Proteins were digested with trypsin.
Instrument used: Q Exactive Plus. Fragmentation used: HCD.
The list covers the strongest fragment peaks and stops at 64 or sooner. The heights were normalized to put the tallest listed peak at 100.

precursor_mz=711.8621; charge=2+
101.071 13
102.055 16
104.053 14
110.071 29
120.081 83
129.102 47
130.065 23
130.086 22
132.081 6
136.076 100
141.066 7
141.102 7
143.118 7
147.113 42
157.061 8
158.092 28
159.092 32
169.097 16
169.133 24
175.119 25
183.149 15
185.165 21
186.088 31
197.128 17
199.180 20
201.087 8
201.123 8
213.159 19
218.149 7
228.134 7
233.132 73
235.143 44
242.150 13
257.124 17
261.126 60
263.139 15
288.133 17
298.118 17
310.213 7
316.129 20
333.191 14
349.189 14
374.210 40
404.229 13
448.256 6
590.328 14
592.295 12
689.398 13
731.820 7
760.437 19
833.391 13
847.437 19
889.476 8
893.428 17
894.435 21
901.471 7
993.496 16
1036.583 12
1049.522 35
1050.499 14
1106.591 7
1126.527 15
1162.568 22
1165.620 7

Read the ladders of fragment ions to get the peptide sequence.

Precursor at m/z 711.8621 and 2+, hence neutral mass 1421.710 Da.

y series, read from the C-terminus, starting from water plus a proton (19.018):
y1 147.113: +128.095 = K
y2 218.149: +71.036 = A
y3 349.189: +131.040 = M
y4 448.256: +99.067 = V
y6 590.328: +142.072 = a mass that would fit A + A
y7 689.398: +99.070 = V
y8 760.437: +71.039 = A
y9 889.476: +129.039 = E
y10 1049.522: +160.046 = C(+57.02)
Subtracting the last y ion from MH+: 373.19 = an unread stretch

The b ladder begins at 1.007 (a proton) and is read from the N-terminus:
b2 261.126: +260.119 = a gap (could be L/I + M(+15.99), or P + Y, in either order)
b3 374.210: +113.084 = L/I
b? 833.391: +459.181 = an unread stretch

Together the steps give <260.119>LC(cam)EAV<142.072>VMAK, with each open stretch written as its mass. Read L as L or I.

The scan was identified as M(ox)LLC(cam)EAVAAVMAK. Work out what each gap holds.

- M(ox)L: calculated 260.119, observed 260.119
- AA: calculated 142.074, observed 142.072
Calculated mass 1421.708 Da; observed 1421.710 Da.

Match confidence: 99%
Annotated peaks: 102.055: imm. E; 104.053: imm. M; 129.102: y1-H2O; 130.086: y1-NH3; 147.113: y1; 197.128: b2-CH4SO; 201.123: y2-NH3; 218.149: y2; 233.132: a2; 242.150: int AVA; 261.126: b2; 310.213: b3-CH4SO; 349.189: y3; 374.210: b3; 448.256: y4; 590.328: y6; 689.398: y7; 760.437: y8; 833.391: b7; 889.476: y9; 1049.522: y10